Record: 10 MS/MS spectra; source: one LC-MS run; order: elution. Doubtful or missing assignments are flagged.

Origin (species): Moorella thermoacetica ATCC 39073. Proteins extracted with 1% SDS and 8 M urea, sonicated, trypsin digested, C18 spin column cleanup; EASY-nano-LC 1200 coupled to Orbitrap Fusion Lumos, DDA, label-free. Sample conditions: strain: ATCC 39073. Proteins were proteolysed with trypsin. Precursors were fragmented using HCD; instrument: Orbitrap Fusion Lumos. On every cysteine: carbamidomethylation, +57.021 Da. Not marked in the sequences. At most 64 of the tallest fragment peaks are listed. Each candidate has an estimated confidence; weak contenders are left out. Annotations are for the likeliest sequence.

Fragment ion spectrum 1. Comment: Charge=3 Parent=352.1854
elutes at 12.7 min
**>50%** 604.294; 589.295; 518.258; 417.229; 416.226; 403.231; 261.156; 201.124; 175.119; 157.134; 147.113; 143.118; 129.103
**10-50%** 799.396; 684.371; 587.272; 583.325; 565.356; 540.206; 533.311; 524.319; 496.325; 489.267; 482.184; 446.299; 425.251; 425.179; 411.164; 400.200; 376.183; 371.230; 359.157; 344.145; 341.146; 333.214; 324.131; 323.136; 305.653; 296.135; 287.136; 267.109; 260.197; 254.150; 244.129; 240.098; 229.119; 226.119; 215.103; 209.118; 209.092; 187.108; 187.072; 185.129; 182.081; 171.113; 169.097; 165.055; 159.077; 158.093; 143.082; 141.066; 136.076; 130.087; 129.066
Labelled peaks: [(147.113, "y1 +K"), (260.197, "y2 +I"), (583.325, "y5 +GHE"), (684.371, "y6 +T"), (799.396, "y7 +D"), (400.200, "y7 2+"), (185.129, "b2 +LA"), (129.103, "y1-H2O"), (130.087, "y1-NH3"), (371.230, "y3-H2O"), (157.134, "a2")]
Suggested sequence: LAADTGHEIK
Conf.: more likely than not, 80%

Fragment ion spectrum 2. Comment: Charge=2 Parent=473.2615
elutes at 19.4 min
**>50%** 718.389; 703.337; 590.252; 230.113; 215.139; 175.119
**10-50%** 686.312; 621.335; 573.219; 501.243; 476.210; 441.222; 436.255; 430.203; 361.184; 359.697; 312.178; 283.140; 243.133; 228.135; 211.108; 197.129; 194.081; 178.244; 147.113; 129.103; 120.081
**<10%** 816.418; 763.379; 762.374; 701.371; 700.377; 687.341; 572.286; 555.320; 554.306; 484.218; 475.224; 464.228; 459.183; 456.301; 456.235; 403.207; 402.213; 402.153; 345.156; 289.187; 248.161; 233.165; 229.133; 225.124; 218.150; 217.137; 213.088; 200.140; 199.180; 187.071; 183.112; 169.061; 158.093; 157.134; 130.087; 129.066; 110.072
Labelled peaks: [(147.113, "y1 +K"), (218.150, "y2 +A"), (289.187, "y3 +A"), (436.255, "y4 +F"), (621.335, "y6 +GQ"), (718.389, "y7 +P"), (359.697, "y7 2+"), (228.135, "b2 +VQ"), (129.103, "y1-H2O"), (130.087, "y1-NH3"), (211.108, "b2-NH3"), (200.140, "a2"), (283.140, "int QPG"), (501.243, "int PGQFA"), (572.286, "int PGQFAA"), (120.081, "imm F")]
Suggested sequence: VQPGQFAAK
Conf.: almost certain, 99%

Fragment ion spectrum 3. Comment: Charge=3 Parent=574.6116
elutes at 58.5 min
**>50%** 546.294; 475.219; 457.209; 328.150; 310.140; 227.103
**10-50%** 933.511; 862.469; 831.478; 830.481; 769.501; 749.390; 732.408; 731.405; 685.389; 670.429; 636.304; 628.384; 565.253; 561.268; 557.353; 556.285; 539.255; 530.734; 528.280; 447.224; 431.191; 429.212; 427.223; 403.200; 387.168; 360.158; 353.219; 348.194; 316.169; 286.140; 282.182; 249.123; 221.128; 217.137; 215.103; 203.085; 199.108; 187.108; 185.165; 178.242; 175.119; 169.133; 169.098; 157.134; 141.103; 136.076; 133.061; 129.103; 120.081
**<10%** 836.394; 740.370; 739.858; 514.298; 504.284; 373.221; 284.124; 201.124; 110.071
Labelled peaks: [(175.119, "y1 +R"), (628.384, "y6"), (561.268, "y10 2+"), (316.169, "b3 +LMA"), (514.298, "y5-NH3"), (217.137, "a2")]
Suggested sequence: LMAAVDPETQPLAATR plus a calcium ion in place of two protons (+37.947 Da), site not determined
Conf.: less likely, 35%

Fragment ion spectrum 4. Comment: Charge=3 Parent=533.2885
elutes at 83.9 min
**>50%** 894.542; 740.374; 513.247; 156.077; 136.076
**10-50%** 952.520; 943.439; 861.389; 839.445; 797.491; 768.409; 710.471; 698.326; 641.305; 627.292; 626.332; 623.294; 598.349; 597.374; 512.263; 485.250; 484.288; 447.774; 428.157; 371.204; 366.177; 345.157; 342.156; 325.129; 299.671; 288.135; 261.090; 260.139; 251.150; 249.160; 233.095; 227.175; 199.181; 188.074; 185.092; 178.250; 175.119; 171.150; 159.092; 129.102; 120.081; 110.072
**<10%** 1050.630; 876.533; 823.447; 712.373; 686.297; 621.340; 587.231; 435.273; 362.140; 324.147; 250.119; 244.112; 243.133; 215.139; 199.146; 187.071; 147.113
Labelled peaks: [(147.113, "y1 +K"), (371.204, "y3 +HS"), (484.288, "y4 +L"), (597.374, "y5 +L"), (797.491, "y7 +SI"), (894.542, "y8 +P"), (447.774, "y8 2+"), (1050.630, "y10 +GV"), (261.090, "b2 +ME"), (362.140, "b3 +T"), (129.102, "y1-H2O"), (876.533, "y8-H2O"), (587.231, "b5-H2O"), (686.297, "b6-H2O"), (233.095, "a2"), (345.157, "int TWG"), (110.072, "imm H"), (159.092, "imm W")]
Suggested sequence: METWGVPSILLHSK
Conf.: almost certain, 99%

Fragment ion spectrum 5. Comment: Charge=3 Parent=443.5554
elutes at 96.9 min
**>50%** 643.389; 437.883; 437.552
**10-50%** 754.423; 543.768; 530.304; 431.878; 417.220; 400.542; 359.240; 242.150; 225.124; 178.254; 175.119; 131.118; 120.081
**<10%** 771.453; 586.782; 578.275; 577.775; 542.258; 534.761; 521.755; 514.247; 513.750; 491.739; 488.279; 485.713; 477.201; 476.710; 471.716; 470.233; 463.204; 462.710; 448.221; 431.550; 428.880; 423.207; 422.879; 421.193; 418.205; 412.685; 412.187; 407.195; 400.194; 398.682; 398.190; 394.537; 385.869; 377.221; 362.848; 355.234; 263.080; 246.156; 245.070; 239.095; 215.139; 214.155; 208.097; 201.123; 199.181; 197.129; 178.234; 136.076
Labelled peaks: [(175.119, "y1 +R"), (246.156, "y2 +A"), (359.240, "y3 +L"), (470.233, "y8 2+"), (543.768, "y9 2+ +F"), (362.848, "y9 3+"), (400.542, "y10 3+ +L"), (534.761, "y9-H2O 2+"), (225.124, "b2-H2O"), (215.139, "a2"), (437.552, "prec-H2O 3+"), (437.883, "prec-NH3 3+"), (120.081, "imm F")]
Suggested sequence: ELFATLQELAR and a calcium ion in place of two protons (+37.947 Da), position not fixed by the fragments
Conf.: less likely, 35%

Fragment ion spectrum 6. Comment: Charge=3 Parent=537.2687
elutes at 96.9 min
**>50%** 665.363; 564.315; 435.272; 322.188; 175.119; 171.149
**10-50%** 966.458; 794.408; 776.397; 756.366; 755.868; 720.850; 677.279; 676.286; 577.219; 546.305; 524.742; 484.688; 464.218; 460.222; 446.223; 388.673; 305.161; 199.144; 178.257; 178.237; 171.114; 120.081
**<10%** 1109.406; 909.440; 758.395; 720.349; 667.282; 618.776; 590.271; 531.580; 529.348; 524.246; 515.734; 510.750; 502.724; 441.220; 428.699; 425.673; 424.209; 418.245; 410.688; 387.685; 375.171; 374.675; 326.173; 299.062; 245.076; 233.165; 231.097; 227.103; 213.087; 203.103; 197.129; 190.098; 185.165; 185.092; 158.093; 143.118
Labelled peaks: [(175.119, "y1 +R"), (529.348, "y5"), (720.349, "y13 2+"), (755.868, "y14 2+ +A"), (171.114, "b2 +VA"), (158.093, "y1-NH3"), (143.118, "a2"), (120.081, "imm F"), (720.850, "y13 2+ isotope"), (756.366, "y14 2+ isotope")]
Suggested sequence: VAAEEGFPEIAAVLR and a calcium ion in place of two protons (+37.947 Da), position not fixed by the fragments
Conf.: about even, 40%

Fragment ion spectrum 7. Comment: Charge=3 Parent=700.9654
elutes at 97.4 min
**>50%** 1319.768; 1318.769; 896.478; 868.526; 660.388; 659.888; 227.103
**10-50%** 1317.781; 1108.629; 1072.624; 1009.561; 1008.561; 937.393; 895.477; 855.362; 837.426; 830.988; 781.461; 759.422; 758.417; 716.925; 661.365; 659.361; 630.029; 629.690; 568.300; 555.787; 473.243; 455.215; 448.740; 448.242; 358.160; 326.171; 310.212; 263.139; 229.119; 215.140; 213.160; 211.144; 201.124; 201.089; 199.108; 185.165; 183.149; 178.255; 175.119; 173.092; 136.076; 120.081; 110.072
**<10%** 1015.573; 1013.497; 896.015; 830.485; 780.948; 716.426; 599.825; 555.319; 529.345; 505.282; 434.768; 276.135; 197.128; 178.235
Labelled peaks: [(175.119, "y1 +R"), (837.426, "y7"), (855.362, "y14 2+"), (229.119, "b2 +DL"), (201.124, "a2"), (120.081, "imm F"), (136.076, "imm Y")]
Suggested sequence: DLYSFDLDQEGLNQSYR, carrying a calcium ion in place of two protons (+37.947 Da) at an undetermined site
Conf.: less likely, 30%

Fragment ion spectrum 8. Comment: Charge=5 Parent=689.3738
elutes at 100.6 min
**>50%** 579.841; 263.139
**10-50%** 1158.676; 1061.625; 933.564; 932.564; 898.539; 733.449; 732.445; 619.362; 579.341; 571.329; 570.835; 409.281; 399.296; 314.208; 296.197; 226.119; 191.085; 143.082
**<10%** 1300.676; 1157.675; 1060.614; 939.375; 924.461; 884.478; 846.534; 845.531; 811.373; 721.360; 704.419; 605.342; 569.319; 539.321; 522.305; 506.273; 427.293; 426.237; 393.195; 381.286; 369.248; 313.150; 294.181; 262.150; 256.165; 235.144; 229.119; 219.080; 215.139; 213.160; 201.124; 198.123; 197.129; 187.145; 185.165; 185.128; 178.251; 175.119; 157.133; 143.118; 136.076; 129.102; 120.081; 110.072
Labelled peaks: nothing assigned
Suggested sequence: none found

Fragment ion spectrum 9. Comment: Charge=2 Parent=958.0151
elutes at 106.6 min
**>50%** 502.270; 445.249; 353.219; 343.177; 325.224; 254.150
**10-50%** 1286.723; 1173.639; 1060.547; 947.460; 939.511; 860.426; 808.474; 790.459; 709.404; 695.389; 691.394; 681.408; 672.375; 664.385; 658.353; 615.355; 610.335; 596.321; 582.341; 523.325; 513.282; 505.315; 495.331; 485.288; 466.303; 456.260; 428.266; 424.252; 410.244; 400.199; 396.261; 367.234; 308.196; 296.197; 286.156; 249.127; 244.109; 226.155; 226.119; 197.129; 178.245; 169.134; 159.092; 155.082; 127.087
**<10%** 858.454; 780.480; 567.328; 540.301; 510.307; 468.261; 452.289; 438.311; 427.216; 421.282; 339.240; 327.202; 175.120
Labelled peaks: [(175.120, "y1 +R"), (658.353, "y6"), (860.426, "y8 +MA"), (947.460, "y9 +S"), (1060.547, "y10 +L"), (1173.639, "y11 +L"), (1286.723, "y12 +L"), (343.177, "y3-H2O")]
Suggested sequence: TTPSLELLLSMAPVTADR
Conf.: more likely than not, 80%

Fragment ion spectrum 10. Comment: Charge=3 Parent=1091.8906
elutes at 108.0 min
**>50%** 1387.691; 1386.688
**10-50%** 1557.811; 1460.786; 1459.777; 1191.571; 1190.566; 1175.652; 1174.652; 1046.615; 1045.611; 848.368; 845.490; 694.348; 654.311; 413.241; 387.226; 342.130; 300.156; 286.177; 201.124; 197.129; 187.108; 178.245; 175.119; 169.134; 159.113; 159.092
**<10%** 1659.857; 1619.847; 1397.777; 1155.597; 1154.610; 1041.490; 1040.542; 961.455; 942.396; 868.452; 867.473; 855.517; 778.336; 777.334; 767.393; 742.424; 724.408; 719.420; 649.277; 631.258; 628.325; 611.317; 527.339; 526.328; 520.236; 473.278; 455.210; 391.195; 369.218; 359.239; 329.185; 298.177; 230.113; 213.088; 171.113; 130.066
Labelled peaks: [(175.119, "y1 +R"), (359.239, "y3 +AI"), (845.490, "y7"), (1045.611, "y9 +SL"), (1174.652, "y10 +E"), (1459.777, "y13 +GDI"), (171.113, "b2 +VA"), (300.156, "b3 +E"), (631.258, "b6 +ESD"), (942.396, "b9 +PDV"), (1041.490, "b10 +V"), (1046.615, "y9 isotope"), (1175.652, "y10 isotope"), (1460.786, "y13 isotope")]
Suggested sequence: VAEESDPDVVITEIGGTVGDIESLPFLEAIR as its M+3 isotope
Conf.: highly likely, 90%